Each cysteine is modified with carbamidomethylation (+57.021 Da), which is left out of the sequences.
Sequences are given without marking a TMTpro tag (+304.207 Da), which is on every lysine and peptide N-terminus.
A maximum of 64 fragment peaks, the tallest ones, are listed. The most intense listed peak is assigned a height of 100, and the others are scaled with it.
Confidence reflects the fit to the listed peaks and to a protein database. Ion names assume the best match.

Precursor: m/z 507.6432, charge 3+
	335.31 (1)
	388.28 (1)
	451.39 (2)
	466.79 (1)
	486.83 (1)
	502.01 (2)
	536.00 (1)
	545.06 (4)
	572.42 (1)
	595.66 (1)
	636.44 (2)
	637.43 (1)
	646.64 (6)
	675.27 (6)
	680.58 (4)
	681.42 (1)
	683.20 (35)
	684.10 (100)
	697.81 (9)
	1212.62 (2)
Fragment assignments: y3 +GQK = 636.44, y7^2 = 545.06
Best candidate: QRPAQGQK (0.90)
Molecular formula: C53[13C]14H115N17[15N]4O18
Calculated monoisotopic mass: 1519.9080 Da
Bonds covered: 2 of 7
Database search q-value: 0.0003
Protein: Tubby-related protein 1 (Tulp1, Q9Z273)
Protein's organism: Mus musculus
Order not fixed by the main ion series: R2-Q5, G6-K8

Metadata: The sample was taken from Mus musculus. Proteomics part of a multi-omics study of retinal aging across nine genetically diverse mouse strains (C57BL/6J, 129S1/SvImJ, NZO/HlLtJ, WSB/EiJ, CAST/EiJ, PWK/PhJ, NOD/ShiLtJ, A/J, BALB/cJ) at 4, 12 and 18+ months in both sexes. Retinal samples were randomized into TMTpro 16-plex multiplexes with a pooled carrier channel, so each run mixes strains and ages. Sample details: material: retina; mixed conditions: nine mouse strains at 4, 12 and 18 months, both sexes, plus pooled carrier channel. The proteins had been digested by trypsin. Mass spectrometer Orbitrap Eclipse, fragmentation CID. MS2 resolution: low (0.5 m/z tolerance).